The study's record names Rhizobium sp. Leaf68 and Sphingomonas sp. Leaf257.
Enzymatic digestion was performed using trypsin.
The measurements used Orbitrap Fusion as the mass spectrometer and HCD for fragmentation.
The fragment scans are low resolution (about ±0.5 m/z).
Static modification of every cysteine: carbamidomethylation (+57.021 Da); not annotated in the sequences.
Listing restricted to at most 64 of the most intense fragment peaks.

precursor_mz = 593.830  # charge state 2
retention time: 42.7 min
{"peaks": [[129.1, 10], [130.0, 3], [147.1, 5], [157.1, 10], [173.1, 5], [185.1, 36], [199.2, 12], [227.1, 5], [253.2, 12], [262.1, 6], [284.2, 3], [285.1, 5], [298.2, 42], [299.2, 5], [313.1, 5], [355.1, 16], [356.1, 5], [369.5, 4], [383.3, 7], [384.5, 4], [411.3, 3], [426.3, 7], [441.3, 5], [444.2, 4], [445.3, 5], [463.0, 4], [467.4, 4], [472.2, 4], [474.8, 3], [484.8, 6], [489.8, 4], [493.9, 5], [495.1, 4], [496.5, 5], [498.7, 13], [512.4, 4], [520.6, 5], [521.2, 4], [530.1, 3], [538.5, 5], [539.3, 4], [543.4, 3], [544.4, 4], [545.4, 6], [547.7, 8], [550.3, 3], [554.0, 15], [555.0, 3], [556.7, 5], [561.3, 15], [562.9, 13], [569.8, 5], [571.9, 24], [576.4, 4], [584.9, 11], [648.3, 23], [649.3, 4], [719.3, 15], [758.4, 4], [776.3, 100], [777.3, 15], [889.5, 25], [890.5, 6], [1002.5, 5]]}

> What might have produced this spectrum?
IALIGASGNAGSR (99%)

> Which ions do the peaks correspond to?
262.1: y2; 561.3: y6; 648.3: y7; 719.3: y8; 776.3: y9; 889.5: y10; 445.3: y10++; 1002.5: y11; 185.1: b2; 298.2: b3; 411.3: b4; 539.3: b6; 758.4: y9-H2O; 521.2: b6-H2O; 383.3: a4; 157.1: y1-H2O or a2; 584.9: precursor-H2O++; 649.3: y7 iso1; 777.3: y9 iso1; 890.5: y10 iso1

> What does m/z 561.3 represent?
The signal at m/z 561.3 corresponds to y6, namely the last 6 residues (GNAGSR), charge 1+.

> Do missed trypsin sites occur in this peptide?
Zero.